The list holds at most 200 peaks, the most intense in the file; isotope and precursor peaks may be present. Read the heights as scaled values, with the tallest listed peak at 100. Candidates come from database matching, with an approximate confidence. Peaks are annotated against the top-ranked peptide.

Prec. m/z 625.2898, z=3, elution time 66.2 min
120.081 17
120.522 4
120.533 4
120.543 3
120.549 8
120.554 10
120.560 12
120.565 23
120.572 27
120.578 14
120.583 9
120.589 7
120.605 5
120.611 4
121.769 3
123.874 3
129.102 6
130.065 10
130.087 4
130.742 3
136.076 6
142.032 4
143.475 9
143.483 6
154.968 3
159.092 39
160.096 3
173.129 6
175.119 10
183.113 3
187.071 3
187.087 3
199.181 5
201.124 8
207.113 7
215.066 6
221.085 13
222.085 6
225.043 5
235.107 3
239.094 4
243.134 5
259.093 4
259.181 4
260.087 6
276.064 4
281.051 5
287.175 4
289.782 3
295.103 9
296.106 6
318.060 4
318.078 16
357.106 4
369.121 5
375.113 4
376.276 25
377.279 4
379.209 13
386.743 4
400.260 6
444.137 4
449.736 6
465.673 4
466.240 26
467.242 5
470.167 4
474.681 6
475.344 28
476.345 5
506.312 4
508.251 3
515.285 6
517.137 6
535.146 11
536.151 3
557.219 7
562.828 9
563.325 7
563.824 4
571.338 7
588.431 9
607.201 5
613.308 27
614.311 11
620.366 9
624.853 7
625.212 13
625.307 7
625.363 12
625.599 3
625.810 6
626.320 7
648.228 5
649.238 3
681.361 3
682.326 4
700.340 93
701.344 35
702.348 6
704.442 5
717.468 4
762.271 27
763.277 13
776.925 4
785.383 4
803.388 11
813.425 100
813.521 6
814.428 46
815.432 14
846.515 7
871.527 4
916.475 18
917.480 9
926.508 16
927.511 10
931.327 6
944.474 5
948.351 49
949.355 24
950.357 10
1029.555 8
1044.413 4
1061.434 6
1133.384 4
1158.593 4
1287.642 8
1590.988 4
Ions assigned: 120.081 [imm. F], 159.092 [imm. W], 160.096 [imm. W isotope], 173.129 [internal-LS-CO], 175.119 [y(1)], 183.113 [internal-LS-H2O], 201.124 [internal-LS], 207.113 [internal-SF-CO], 235.107 [internal-SF], 260.087 [b(2)], 276.064 [internal-DC(+57.02)], 357.106 [b(3)-H2O], 375.113 [b(3)], 379.209 [y(3)], 466.240 [y(4)], 467.242 [y(4) isotope], 517.137 [b(4)-H2O], 535.146 [b(4)], 536.151 [b(4) isotope], 613.308 [y(5)], 614.311 [y(5) isotope], 648.228 [b(5)], 682.326 [y(6)-H2O], 700.340 [y(6)], 701.344 [y(6) isotope], 702.348 [y(6) 2nd isotope], 762.271 [b(6)], 763.277 [b(6) isotope], 813.425 [y(7)], 814.428 [y(7) isotope], 815.432 [y(7) 2nd isotope], 926.508 [y(8)], 927.511 [y(8) isotope], 931.327 [b(7)-NH3], 948.351 [b(7)], 949.355 [b(7) isotope], 950.357 [b(7) 2nd isotope], 1044.413 [b(8)-NH3], 1061.434 [b(8)]
Ranked matches:
#1 D(+57.02)SDC(+57.02)LNWLLSFSGFR: weak
#2 (+57.02)-DSDC(+57.02)LNWLLSFSGFR: very weak
Observed mass: 1872.848 Da

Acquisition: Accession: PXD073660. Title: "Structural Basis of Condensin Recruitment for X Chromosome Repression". Species: Caenorhabditis elegans. The sample: treatment: BS3 cross-linking; dose: 0.5 mM BS3; extract: in-gel trypsin digest of cross-linked bands. Digestion was done with trypsin. MS/MS acquired on Orbitrap Ascend.